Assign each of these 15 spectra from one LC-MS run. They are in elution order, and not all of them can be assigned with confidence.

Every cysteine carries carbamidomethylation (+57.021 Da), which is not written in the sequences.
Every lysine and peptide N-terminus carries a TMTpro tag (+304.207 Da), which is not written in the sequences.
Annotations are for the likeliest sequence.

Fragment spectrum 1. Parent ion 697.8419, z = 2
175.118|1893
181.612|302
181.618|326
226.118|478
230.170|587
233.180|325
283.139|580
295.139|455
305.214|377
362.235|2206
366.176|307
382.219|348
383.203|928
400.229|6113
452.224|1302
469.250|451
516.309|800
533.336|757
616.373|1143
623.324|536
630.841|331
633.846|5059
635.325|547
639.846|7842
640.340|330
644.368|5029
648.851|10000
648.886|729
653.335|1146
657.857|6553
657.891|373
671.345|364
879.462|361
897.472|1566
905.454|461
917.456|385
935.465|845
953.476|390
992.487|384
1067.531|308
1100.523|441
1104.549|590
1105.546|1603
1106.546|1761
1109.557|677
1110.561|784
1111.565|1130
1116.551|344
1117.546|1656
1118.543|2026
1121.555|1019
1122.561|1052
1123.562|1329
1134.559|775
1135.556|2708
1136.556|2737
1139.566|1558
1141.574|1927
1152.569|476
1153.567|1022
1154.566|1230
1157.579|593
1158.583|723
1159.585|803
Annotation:
175.118	y1
400.229	y3
362.235	b1
516.309	b3
644.368	b4
382.219	y3-H2O
383.203	y3-NH3
469.250	y4-H3PO4
653.335	y6-H3PO4
935.465	y9-H3PO4
897.472	b7-H3PO4
616.373	a4
648.851	prec-H3PO4++
283.139	int(PGQ)
305.214	tag ion
Top hit: GPGQPSS(+79.97)PQR (very strong)
Elemental formula: C49[13C]7H93N16[15N]2O21P | Monoisotopic mass: 1393.6676 Da | Protein: CD2 antigen cytoplasmic tail-binding protein 2 (CD2BP2, O95400)

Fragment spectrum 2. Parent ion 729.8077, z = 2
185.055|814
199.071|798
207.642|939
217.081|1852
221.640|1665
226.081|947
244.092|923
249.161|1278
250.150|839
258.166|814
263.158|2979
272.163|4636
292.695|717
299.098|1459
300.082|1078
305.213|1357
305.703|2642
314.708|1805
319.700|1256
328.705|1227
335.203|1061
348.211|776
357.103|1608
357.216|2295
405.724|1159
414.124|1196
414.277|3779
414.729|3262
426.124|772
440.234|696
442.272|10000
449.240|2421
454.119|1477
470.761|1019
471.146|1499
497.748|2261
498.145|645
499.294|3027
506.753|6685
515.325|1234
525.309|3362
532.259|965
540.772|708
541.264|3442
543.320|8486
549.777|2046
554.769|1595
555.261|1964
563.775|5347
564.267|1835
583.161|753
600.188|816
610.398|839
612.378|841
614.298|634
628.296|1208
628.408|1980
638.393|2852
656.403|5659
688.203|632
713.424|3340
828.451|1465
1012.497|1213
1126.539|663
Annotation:
442.272	b1
543.320	b2
656.403	b3
713.424	b4
828.451	b5
414.729	b5++
217.081	y2-H2O
525.309	b2-H2O
638.393	b3-H2O
405.724	b5-H2O++
449.240	b6-H3PO4++
1012.497	b7-H3PO4
506.753	b7-H3PO4++
1126.539	b8-H3PO4
563.775	b8-H3PO4++
628.296	b9-H3PO4++
414.277	a1
515.325	a2
628.408	a3
226.081	int(NE-H2O)
244.092	int(NE)
305.213	tag ion
Top hit: HTLGDS(+79.97)DNES (very strong)
Elemental formula: C49[13C]7H89N14[15N]2O27P | Monoisotopic mass: 1457.5996 Da | Protein: Ferritin heavy chain (FTH1, P02794)

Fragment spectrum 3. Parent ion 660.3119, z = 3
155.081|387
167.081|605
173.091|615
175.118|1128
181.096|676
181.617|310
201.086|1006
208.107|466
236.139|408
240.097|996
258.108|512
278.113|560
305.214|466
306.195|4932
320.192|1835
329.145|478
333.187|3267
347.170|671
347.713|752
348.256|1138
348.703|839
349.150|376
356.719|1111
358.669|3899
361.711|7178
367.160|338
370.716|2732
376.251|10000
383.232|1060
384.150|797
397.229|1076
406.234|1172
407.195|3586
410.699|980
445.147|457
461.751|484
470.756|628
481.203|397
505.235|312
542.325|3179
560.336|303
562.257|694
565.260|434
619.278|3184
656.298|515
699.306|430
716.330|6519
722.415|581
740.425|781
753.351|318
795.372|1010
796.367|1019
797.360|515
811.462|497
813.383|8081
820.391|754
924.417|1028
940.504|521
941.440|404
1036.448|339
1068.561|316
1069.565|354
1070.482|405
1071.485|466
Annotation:
175.118	y1
333.187	y3
505.235	y5
562.257	y6
619.278	y7
716.330	y8
358.669	y8++
813.383	y9
407.195	y9++
941.440	y10
1070.482	y11
376.251	b1
699.306	y8-NH3
795.372	y9-H2O
924.417	y10-NH3
753.351	y16-H3PO4++
542.325	b3-H3PO4
740.425	b5-H3PO4
820.391	b5-H2O
811.462	b6-H3PO4
940.504	b7-H3PO4
1068.561	b8-H3PO4
348.256	a1
155.081	int(PG)
173.091	int(TA)
201.086	int(AE)
240.097	int(EQ-H2O)
258.108	int(EQ)
329.145	int(AEQ)
384.150	int(PGGGD)
481.203	int(PPGGGD)
305.214	tag ion
1069.565	b8-H3PO4 M+1
1071.485	y11 M+1
Top hit: APS(+79.97)PTAEQPPGGGDSAR (strong)
Elemental formula: C73[13C]7H129N22[15N]2O32P | Monoisotopic mass: 1977.9118 Da | Protein: NGFI-A-binding protein 2 (NAB2, Q15742)

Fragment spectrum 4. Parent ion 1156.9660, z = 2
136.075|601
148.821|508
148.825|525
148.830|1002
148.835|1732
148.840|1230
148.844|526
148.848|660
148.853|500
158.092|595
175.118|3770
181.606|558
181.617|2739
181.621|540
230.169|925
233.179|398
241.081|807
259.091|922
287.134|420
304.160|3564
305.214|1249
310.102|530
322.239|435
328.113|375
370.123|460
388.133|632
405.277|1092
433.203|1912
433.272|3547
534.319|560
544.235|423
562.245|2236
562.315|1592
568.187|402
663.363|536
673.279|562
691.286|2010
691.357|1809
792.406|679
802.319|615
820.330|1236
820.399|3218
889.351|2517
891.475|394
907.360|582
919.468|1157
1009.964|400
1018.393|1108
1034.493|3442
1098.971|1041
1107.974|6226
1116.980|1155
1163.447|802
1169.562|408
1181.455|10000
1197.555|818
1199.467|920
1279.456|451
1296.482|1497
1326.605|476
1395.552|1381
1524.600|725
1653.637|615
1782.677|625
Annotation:
175.118	y1
304.160	y2
433.203	y3
562.245	y4
691.286	y5
820.330	y6
433.272	b1
562.315	b2
691.357	b3
820.399	b4
919.468	b5
1034.493	b6
1197.555	b7
1326.605	b8
158.092	y1-NH3
287.134	y2-NH3
544.235	y4-H2O
673.279	y5-H2O
802.319	y6-H2O
889.351	y7-H3PO4
1018.393	y8-H3PO4
1181.455	y9-H3PO4
1296.482	y10-H3PO4
1395.552	y11-H3PO4
1524.600	y12-H3PO4
1653.637	y13-H3PO4
1782.677	y14-H3PO4
405.277	a1
534.319	a2
663.363	a3
792.406	a4
891.475	a5
1169.562	a7
1107.974	prec-H3PO4++
241.081	int(EE-H2O)
259.091	int(EE)
370.123	int(EEE-H2O)
388.133	int(EEE)
136.075	immonium Y
305.214	tag ion
Top hit: QEEEVDYES(+79.97)EEEEER (very strong)
Elemental formula: C85[13C]7H139N20[15N]2O45P | Monoisotopic mass: 2311.9178 Da | Protein: DNA-directed RNA polymerase I subunit RPA1 (POLR1A, O95602)

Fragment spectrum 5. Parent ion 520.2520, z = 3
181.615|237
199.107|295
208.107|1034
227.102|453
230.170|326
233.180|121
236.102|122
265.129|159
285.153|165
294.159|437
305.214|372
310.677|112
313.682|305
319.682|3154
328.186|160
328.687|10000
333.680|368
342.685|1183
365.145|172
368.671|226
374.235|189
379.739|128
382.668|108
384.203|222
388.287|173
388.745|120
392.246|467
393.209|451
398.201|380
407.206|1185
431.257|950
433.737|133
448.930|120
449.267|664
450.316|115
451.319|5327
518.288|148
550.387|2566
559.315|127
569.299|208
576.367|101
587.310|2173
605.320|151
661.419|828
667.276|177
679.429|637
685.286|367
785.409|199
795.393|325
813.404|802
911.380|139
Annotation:
451.319	y1
550.387	y2
679.429	y3
388.745	y4++
392.246	b1
449.267	b2
661.419	y3-H2O
379.739	y4-H2O++
431.257	b2-H2O
518.288	b3-H3PO4
685.286	b4-H3PO4
911.380	b6-H3PO4
305.214	tag ion
Top hit: SGS(+79.97)S(+79.97)PEVK (very strong)
Elemental formula: C48[13C]14H107N11[15N]4O26P2 | Monoisotopic mass: 1557.7338 Da | Protein: Serine/arginine repetitive matrix protein 2 (SRRM2, Q9UQ35)

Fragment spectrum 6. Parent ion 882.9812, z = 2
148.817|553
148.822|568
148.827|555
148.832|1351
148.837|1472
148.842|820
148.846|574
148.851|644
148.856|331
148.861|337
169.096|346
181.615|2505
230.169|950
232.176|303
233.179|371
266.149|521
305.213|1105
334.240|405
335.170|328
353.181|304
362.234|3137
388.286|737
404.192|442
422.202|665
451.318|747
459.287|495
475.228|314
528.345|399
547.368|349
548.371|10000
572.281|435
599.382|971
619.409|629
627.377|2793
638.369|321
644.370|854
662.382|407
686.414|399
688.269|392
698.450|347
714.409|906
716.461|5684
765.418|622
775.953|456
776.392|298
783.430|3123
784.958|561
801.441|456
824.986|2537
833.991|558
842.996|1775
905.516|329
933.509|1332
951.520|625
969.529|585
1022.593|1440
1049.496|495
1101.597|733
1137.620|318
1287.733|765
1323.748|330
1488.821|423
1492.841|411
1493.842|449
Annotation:
451.318	y1
548.371	y2
619.409	y3
716.461	y4
362.234	b1
459.287	b2
627.377	b4
714.409	b5
1049.496	b8
698.450	y4-H2O
783.430	b6-H3PO4
951.520	b8-H3PO4
334.240	a1
528.345	a3
599.382	a4
686.414	a5
833.991	prec-H3PO4++
169.096	int(PA)
266.149	int(PPA)
353.181	int(PPAS)
305.213	tag ion
Top hit: GPPASS(+79.97)PAPAPK (very strong)
Elemental formula: C64[13C]14H128N15[15N]4O24P | Monoisotopic mass: 1763.9468 Da | Protein: Zyxin (ZYX, Q15942)

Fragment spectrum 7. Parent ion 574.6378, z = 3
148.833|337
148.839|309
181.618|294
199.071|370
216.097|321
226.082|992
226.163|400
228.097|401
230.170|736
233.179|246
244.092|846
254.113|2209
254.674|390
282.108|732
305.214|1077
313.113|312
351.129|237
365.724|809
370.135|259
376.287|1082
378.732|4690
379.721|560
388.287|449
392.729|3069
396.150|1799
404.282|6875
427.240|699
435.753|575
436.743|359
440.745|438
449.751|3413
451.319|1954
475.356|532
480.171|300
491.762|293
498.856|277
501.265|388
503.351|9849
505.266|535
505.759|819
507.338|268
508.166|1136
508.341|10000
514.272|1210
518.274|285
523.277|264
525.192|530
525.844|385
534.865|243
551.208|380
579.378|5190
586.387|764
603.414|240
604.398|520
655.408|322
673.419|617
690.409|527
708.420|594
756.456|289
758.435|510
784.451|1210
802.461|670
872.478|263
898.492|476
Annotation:
451.319	y1
226.163	y1++
508.341	y2
254.674	y2++
579.378	y3
708.420	y4
404.282	b1
503.351	b2
604.398	b3
690.409	y4-H2O
586.387	b3-H2O
673.419	b4-H3PO4
802.461	b5-H3PO4
376.287	a1
475.356	a2
216.097	int(EN-CO)
226.082	int(EN-H2O)
244.092	int(EN)
305.214	tag ion
Top hit: VVTS(+79.97)ENEAGK (very strong)
Elemental formula: C58[13C]14H123N14[15N]4O27P | Monoisotopic mass: 1720.8894 Da | Protein: Nuclear autoantigenic sperm protein (NASP, P49321)

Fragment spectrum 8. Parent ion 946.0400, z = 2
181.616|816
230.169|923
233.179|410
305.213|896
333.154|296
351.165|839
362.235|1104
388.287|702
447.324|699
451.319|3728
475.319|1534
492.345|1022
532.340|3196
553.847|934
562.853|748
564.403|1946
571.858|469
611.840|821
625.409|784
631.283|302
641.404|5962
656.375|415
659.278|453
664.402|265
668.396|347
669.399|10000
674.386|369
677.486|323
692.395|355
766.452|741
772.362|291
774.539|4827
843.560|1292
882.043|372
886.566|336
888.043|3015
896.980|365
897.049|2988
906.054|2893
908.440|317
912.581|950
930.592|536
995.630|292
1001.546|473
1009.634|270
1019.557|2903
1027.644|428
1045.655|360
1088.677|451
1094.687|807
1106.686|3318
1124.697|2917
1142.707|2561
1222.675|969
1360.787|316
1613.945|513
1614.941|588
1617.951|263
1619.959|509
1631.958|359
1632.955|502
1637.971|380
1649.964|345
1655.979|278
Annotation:
451.319	y1
564.403	y2
677.486	y3
774.539	y4
1222.675	y8
611.840	y8++
362.235	b1
475.319	b2
532.340	b3
669.399	b4
766.452	b5
843.560	y5-H3PO4
930.592	y6-H3PO4
1027.644	y7-H3PO4
1124.697	y8-H3PO4
562.853	y8-H3PO4++
1019.557	b8-H3PO4
447.324	a2
641.404	a4
897.049	prec-H3PO4++
659.278	int(PPSS(+79.97)PL)
305.213	tag ion
Top hit: GLGHPPSS(+79.97)PLLK (strong)
Elemental formula: C71[13C]14H142N17[15N]4O24P | Monoisotopic mass: 1890.0625 Da | Protein: Protein Wiz (WIZ, O95785)

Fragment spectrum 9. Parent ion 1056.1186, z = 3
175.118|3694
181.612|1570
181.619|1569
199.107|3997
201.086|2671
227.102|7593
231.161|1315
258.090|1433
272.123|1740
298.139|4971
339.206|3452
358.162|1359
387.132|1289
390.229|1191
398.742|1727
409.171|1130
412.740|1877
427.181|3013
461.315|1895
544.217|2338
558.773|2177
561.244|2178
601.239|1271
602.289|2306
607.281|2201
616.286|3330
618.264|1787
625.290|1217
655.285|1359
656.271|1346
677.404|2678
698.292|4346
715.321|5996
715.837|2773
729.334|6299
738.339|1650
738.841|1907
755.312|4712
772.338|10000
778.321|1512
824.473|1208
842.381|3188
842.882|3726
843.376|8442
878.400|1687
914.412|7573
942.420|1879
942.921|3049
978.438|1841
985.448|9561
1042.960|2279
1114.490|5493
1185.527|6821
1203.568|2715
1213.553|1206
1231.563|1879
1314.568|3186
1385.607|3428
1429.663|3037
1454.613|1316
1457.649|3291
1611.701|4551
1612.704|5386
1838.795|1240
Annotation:
175.118	y1
561.244	y4
618.264	y5
715.321	y6
358.162	y6++
772.338	y7
843.376	y8
914.412	y9
985.448	y10
1114.490	y11
1185.527	y12
1314.568	y13
1385.607	y14
1611.701	y16
461.315	b1
231.161	b1++
778.321	b9++
544.217	y4-NH3
272.123	y4-H2O++
601.239	y5-NH3
698.292	y6-NH3
755.312	y7-NH3
677.404	b3-H3PO4
339.206	b3-H3PO4++
824.473	b4-H3PO4
412.740	b4-H3PO4++
1231.563	b7-H3PO4
616.286	b7-H3PO4++
656.271	b7-H2O++
1457.649	b9-H3PO4
729.334	b9-H3PO4++
842.381	b11-H3PO4++
942.420	b13-H3PO4++
199.107	int(PE-CO)
201.086	int(EA)
227.102	int(PE)
258.090	int(PC)
298.139	int(PEA)
387.132	int(PCE)
427.181	int(EPEA)
842.882	b11-H3PO4++ M+1
942.921	b13-H3PO4++ M+1
1612.704	y16 M+1
Top hit: RFS(+79.97)FCCSPEPEAEAEAAAGPGPCER (very strong)
Elemental formula: C123[13C]7H198N35[15N]2O47PS3 | Monoisotopic mass: 3165.3316 Da | Protein: Sequestosome-1 (SQSTM1, Q13501)

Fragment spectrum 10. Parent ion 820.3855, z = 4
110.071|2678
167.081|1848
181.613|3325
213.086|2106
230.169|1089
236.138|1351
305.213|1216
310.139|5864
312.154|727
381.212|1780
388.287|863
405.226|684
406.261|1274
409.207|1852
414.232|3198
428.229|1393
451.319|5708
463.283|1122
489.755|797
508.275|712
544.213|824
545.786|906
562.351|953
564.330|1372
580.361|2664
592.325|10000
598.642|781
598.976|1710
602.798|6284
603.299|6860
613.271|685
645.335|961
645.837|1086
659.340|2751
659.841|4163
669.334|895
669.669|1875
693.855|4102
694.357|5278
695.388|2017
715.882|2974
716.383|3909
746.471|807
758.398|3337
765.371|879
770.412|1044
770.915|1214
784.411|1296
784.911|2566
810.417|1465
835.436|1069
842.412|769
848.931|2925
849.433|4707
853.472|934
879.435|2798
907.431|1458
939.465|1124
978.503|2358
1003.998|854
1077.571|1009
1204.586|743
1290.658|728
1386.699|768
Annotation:
451.319	y1
580.361	y2
695.388	y3
810.417	y4
406.261	b1
463.283	b2
592.325	b3
562.351	y2-H2O
879.435	y5-H3PO4
978.503	y6-H3PO4
489.755	y6-H3PO4++
1077.571	y7-H3PO4
645.335	y9-H3PO4++
1386.699	y10-H3PO4
693.855	y10-H3PO4++
758.398	b5-H3PO4
1204.586	b9-H3PO4
602.798	b9-H3PO4++
659.340	b10-H3PO4++
715.882	b11-H3PO4++
784.411	b12-H3PO4++
848.931	b13-H3PO4++
564.330	a3
213.086	int(PD)
310.139	int(PPD)
312.154	int(PDV)
409.207	int(PPDV)
508.275	int(PPDVV)
110.071	immonium H
305.213	tag ion
603.299	b9-H3PO4++ M+1
645.837	y9-H3PO4++ M+1
659.841	b10-H3PO4++ M+1
694.357	y10-H3PO4++ M+1
716.383	b11-H3PO4++ M+1
849.433	b13-H3PO4++ M+1
Top hit: TGEPS(+79.97)PPHDILHEPPDVVS(+79.97)DDEK (very strong)
Elemental formula: C124[13C]14H216N30[15N]4O53P2 | Monoisotopic mass: 3277.5078 Da | Protein: RalA-binding protein 1 (RALBP1, Q15311)

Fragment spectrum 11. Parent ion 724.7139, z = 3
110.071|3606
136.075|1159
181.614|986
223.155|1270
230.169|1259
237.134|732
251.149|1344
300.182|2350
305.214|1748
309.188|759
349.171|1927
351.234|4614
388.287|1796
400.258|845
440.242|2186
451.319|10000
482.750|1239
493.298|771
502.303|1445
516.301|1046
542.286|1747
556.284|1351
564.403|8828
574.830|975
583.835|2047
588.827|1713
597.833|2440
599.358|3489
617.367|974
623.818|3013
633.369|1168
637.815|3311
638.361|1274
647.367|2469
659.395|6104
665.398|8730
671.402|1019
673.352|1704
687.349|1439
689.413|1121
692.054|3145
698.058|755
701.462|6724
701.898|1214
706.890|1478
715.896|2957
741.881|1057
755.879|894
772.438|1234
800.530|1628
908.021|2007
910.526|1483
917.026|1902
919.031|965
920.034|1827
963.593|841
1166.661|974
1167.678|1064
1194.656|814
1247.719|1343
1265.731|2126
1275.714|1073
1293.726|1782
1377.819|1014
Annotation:
451.319	y1
564.403	y2
701.462	y3
351.234	y3++
800.530	y4
963.593	y5
1167.678	y7
1377.819	y9
689.413	y9++
349.171	b3-H3PO4++
482.750	b6-H3PO4++
556.284	b7-H3PO4++
637.815	b8-H3PO4++
687.349	b9-H3PO4++
755.879	b10-H3PO4++
692.054	prec-H3PO4+++
110.071	immonium H
136.075	immonium Y
305.214	tag ion
Top hit: S(+79.97)RS(+79.97)PLGFYVHLK (very strong)
Elemental formula: C82[13C]14H154N20[15N]4O28P2 | Monoisotopic mass: 2171.1191 Da | Protein: RNA-binding protein 12B (RBM12B, Q8IXT5)

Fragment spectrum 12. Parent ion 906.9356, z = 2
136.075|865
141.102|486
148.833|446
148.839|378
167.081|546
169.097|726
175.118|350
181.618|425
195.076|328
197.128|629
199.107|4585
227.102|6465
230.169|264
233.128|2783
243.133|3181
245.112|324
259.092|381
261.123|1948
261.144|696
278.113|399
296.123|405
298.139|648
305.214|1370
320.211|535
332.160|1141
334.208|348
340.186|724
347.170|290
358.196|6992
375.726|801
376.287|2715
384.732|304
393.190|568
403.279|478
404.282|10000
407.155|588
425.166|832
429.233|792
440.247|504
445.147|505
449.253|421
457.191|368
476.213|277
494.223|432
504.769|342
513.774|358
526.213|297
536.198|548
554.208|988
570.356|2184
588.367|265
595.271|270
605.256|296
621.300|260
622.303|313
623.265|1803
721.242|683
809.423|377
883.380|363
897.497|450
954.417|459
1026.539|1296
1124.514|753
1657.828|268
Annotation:
261.144	y2
358.196	y3
429.233	y4
404.282	b1
1124.514	b7
243.133	y2-H2O
340.186	y3-H2O
570.356	b3-H3PO4
897.497	b6-H3PO4
1026.539	b7-H3PO4
376.287	a1
141.102	int(AP-CO)
169.097	int(AP)
199.107	int(PT)
227.102	int(EP)
233.128	int(PY-CO)
259.092	int(EE)
261.123	int(PY)
298.139	int(APE)
332.160	int(PYA)
457.191	int(PTEE)
721.242	int(PS(+79.97)PTEE)
136.075	immonium Y
305.214	tag ion
Top hit: VPS(+79.97)PTEEPYAPEL (moderate) / VPSPT(+79.97)EEPYAPEL (very weak)
Protein: Molybdate-anion transporter (MFSD5, Q6N075)

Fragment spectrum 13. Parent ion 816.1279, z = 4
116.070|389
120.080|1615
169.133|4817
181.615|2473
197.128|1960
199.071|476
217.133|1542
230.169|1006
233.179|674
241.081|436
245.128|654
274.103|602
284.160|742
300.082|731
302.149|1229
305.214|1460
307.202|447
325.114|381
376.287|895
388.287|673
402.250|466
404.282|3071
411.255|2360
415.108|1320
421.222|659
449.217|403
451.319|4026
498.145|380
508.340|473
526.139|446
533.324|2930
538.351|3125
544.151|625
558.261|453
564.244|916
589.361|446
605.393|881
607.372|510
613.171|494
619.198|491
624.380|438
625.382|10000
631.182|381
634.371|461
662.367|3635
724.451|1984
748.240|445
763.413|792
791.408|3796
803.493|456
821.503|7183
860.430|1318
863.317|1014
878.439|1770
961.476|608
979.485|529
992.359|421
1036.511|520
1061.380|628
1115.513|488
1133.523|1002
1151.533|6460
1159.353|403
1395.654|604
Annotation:
451.319	y1
538.351	y2
625.382	y3
724.451	y4
821.503	y5
411.255	y5++
404.282	b1
533.324	b2
662.367	b3
791.408	b4
878.439	b5
979.485	b6
1036.511	b7
1151.533	b8
1395.654	b10
607.372	y3-H2O
803.493	y5-H2O
402.250	y5-H2O++
860.430	b5-H2O
961.476	b6-H2O
1133.523	b8-H2O
376.287	a1
634.371	a3
763.413	a4
169.133	int(PV-CO)
197.128	int(PV)
217.133	int(PF-CO)
245.128	int(PF)
274.103	int(TGD)
284.160	int(PVS)
302.149	int(PFG)
449.217	int(PFGF)
564.244	int(PFGFD)
120.080	immonium F
305.214	tag ion
Top hit: VEEESTGDPFGFDSDDES(+79.97)LPVSSK (weak) / VEEESTGDPFGFDS(+79.97)DDESLPVSSK (weak)
Protein: Wings apart-like protein homolog (WAPL, Q7Z5K2)

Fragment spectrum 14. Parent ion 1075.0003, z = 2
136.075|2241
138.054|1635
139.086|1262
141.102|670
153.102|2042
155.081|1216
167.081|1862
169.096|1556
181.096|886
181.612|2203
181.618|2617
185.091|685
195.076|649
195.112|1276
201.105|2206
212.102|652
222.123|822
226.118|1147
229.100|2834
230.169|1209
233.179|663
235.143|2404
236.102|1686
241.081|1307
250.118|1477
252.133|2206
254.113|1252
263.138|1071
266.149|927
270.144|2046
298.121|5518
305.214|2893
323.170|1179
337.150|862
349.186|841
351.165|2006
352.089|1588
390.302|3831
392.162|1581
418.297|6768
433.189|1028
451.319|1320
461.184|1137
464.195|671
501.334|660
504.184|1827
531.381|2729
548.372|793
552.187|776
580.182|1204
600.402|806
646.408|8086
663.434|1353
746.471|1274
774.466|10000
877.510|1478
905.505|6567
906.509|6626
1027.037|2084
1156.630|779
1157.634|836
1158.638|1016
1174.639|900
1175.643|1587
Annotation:
418.297	b1
531.381	b2
646.408	b3
774.466	b4
905.505	b5
1174.639	b8
1156.630	b8-H2O
390.302	a1
746.471	a4
877.510	a5
252.133	int(PAT-H2O)
270.144	int(PAT)
352.089	int(PSS(+79.97))
392.162	int(PMY)
580.182	int(PSS(+79.97)PM)
136.075	immonium Y
305.214	tag ion
906.509	b5 M+1
1157.634	b8-H2O M+1
1158.638	b8-H2O M+2
Top hit: ILDQMPATPSS(+79.97)PMYVD (moderate) / ILDQMPATPS(+79.97)SPMYVD (very weak)
Protein: Dual specificity mitogen-activated protein kinase kinase 4 (MAP2K4, P45985)

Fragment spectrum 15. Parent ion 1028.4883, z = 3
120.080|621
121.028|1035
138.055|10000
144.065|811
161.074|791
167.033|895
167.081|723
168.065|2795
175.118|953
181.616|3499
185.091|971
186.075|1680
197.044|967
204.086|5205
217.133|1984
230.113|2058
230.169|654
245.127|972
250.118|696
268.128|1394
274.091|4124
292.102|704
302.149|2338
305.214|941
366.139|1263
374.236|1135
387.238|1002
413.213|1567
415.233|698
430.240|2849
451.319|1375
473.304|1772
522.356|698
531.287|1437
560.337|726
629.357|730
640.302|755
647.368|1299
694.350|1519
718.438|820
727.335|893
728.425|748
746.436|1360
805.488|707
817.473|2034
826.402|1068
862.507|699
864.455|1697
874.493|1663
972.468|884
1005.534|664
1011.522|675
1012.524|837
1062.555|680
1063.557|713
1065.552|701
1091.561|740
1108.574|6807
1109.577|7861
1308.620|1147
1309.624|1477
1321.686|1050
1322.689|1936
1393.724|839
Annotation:
175.118	y1
430.240	y4
531.287	y5
694.350	y6
864.455	y8
1011.522	y9
1108.574	y10
1321.686	y13
972.468	b7
413.213	y4-NH3
473.304	b2-H3PO4
560.337	b3-H3PO4
640.302	b3-H2O
647.368	b4-H3PO4
727.335	b4-H2O
746.436	b5-H3PO4
826.402	b5-H2O
817.473	b6-H3PO4
874.493	b7-H3PO4
1005.534	b8-H3PO4
1062.555	b9-H3PO4
1308.620	b11-H3PO4
230.113	int(TAG)
302.149	int(PFG)
415.233	int(PFGL)
120.080	immonium F
305.214	tag ion
1012.524	y9 M+1
1063.557	b9-H3PO4 M+1
1109.577	y10 M+1
1309.624	b11-H3PO4 M+1
Top hit: S(+79.97)VSSVAGMGMDPSTAGGVPFGLYTPASR (strong)
Elemental formula: C124[13C]7H209N32[15N]2O45PS2 | Monoisotopic mass: 3082.4466 Da | Protein: E3 ubiquitin-protein ligase ZNRF1 (ZNRF1, Q8ND25)

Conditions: The sample material stems from Homo sapiens. The study asks how inhibition of Aurora kinase B with barasertib changes protein phosphorylation in wild-type and Cdh1 mutant RPE1 cells. Conditions were multiplexed with TMT16 labelling, and phosphopeptides were enriched and analysed; both runs hold the pooled labelled mix. Digestion was done with trypsin. Instrument used: Orbitrap Eclipse. Fragmentation used: HCD.